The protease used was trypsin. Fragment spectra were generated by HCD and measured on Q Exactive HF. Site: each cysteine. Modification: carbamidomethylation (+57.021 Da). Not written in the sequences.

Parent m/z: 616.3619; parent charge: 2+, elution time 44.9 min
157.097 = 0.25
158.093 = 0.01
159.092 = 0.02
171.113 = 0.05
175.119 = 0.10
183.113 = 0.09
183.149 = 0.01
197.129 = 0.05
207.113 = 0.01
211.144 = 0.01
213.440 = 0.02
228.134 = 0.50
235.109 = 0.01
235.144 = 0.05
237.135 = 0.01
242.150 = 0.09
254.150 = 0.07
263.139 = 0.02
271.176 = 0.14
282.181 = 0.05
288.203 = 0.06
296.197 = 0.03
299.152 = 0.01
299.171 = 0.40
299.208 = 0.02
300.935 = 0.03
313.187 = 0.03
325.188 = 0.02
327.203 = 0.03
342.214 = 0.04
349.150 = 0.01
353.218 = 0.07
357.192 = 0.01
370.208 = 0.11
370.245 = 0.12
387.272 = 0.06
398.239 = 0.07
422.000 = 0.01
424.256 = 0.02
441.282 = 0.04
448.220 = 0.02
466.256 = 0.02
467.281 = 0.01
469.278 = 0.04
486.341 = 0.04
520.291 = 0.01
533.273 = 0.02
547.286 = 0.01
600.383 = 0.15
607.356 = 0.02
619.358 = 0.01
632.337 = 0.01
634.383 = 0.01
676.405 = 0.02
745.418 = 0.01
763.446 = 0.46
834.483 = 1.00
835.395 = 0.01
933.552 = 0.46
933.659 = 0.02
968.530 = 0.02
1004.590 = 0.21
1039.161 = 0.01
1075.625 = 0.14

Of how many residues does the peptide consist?
12 residues in total.

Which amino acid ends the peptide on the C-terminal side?
R, that is, arginine.

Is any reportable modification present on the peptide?
Nope.

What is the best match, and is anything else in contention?
1. GVAAVAYNVVLR (99%)

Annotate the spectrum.
175.119  y1
288.203  y2
387.272  y3
486.341  y4
600.383  y5
763.446  y6
834.483  y7
933.552  y8
467.281  y8 2+
1004.590  y9
1075.625  y10
157.097  b2
228.134  b3
299.171  b4
398.239  b5
469.278  b6
632.337  b7
158.093  y1-NH3
271.176  y2-NH3
370.245  y3-NH3
441.282  a6
607.356  parent-H2O 2+
171.113  internal-VA
207.113  internal-AY-CO
235.109  internal-AY
242.150  internal-VAA
313.187  internal-NVV
349.150  internal-AYN
448.220  internal-VAYN

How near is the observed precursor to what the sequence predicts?
We calculate m/z 616.3615, so the error is +0.6 ppm.

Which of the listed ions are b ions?
b2, b3, b4, b5, b6 and b7.

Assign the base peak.
The ion observed at m/z 834.483 is y7. It represents the last 7 residues (AYNVVLR), charge 1+.